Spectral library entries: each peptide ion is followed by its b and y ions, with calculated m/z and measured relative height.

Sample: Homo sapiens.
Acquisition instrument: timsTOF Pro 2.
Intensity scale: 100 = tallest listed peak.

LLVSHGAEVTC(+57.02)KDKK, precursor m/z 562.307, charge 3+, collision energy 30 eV
147.113  3 y1
275.208  30 y2
390.235  11 y3
439.742  31 y7 2+
550.335  24 b5
568.292  52 y10 2+
636.822  53 y11 2+
678.360  26 y5
680.338  51 y12 2+
705.856  39 b13 2+
729.872  100 y13 2+
769.903  34 b14 2+
779.408  36 y6
786.414  43 y14 2+
807.436  18 b8
878.476  39 y7
906.504  23 b9
1007.519  26 y8
1007.552  40 b10
1078.556  21 y9
1135.578  44 y10

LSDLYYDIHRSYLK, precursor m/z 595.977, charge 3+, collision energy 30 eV
316.150  41 b3
597.817  90 y9 2+
679.349  99 y10 2+
735.891  69 y11 2+
793.404  100 y12 2+
803.452  76 y6
836.920  90 y13 2+
1031.563  58 y8

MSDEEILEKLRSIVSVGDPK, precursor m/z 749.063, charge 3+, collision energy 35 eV
219.080  42 b2
244.166  97 y2
463.149  57 b4
592.192  26 b5
649.893  66 y12 2+
672.845  71 b11 2+
701.383  32 y7
770.956  5 y14 2+
814.467  27 y8
818.360  32 b7
822.437  26 b14 2+
827.499  73 y15 2+
901.499  52 y9
1001.512  100 b18 2+
1057.571  69 y19 2+
1057.600  36 y10

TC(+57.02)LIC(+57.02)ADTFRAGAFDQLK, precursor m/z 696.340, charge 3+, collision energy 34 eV
262.086  26 b2
325.679  30 y5 2+
375.170  39 b3
388.255  30 y3
488.254  21 b4
503.277  22 y9 2+
503.282  28 y4
576.812  26 y10 2+
627.336  25 y11 2+
648.284  9 b5
650.351  20 y5
684.849  5 y12 2+
719.321  20 b6
719.334  19 b13 2+
720.367  37 y13 2+
778.409  21 y7
792.869  35 b14 2+
800.383  53 y14 2+
849.446  16 y8
850.382  21 b15 2+
856.925  42 y15 2+
913.467  100 y16 2+
993.482  37 y17 2+
1584.730  5 b14
1599.758  14 y14

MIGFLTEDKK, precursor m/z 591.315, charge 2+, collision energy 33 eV
245.132  63 b2
449.222  40 b4
519.277  38 y4
562.306  39 b5
620.325  34 y5
733.409  30 y6
880.477  38 y7
907.423  48 b8
937.499  100 y8
1050.583  23 y9

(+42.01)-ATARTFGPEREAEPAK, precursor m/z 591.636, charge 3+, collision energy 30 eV
218.150  21 y2
315.203  41 y3
442.241  22 b4
444.245  30 y4
542.275  24 y10 2+
543.289  19 b5
565.291  37 b10 2+
615.809  33 y11 2+
629.812  42 b11 2+
666.333  42 y12 2+
729.852  100 b13 2+
747.378  18 b7
778.379  18 b14 2+
800.426  27 y7
813.897  59 b15 2+
973.474  28 b9

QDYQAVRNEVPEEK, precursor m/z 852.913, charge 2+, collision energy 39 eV
276.155  47 y2
405.198  51 y3
407.156  45 b3
502.251  42 y4
535.215  39 b4
601.319  41 y5
606.252  66 b5
844.405  100 y7
861.421  21 b7
1104.507  51 b9
1203.575  35 b10
1298.670  31 y11
1429.671  20 b12

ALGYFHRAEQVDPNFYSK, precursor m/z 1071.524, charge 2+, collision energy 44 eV
397.208  100 y3
755.372  89 y6
870.399  53 y7
1173.580  22 b10
1272.648  38 b11
1387.675  39 b12

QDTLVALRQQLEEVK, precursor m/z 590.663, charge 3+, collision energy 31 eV
246.181  53 y2
345.140  37 b3
375.224  39 y3
504.266  30 y4
515.288  34 y8 2+
571.830  61 y9 2+
607.349  100 y10 2+
617.350  34 y5
656.883  73 y11 2+
713.425  54 y12 2+
762.904  30 b13 2+
763.949  51 y13 2+
821.462  45 y14 2+
873.468  35 y7
897.515  20 b8
1029.569  23 y8
1213.690  20 y10

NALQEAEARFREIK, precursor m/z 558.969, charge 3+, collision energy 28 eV
299.171  19 b3
460.277  68 y7 2+
524.799  47 y8 2+
560.317  80 y9 2+
624.838  96 y10 2+
688.868  100 y11 2+
692.409  25 y5
745.410  95 y12 2+
764.897  35 b13 2+
780.928  49 y13 2+

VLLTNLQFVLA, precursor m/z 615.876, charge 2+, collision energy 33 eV
203.139  52 y2
427.292  36 b4
541.334  77 b5
654.419  52 b6
782.477  100 b7
804.461  27 y7
929.545  80 b8
1028.614  13 b9

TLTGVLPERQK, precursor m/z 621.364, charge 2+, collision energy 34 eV
215.139  10 b2
275.171  7 y2
316.187  15 b3
373.208  12 b4
431.272  15 y3
472.277  29 b5
560.315  2 y4
585.361  14 b6
657.368  100 y5
770.452  50 y6
811.456  8 b8
869.520  8 y7
926.542  24 y8
967.557  12 b9
1027.589  29 y9
1095.616  9 b10

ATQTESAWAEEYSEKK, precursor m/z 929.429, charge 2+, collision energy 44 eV
402.198  66 b4
491.282  23 y4
618.273  33 b6
689.310  54 b7
875.389  67 b8
912.431  66 y7
946.427  32 b9
983.468  100 y8
1169.547  32 y9
1204.512  59 b11
1327.616  59 y11
1456.659  35 y12
1557.707  28 y13

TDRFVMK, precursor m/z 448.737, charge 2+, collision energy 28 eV
278.153  81 y2
373.183  46 b3
520.251  41 b4
524.290  53 y4
619.320  100 b5
680.391  54 y5
750.360  77 b6
795.418  49 y6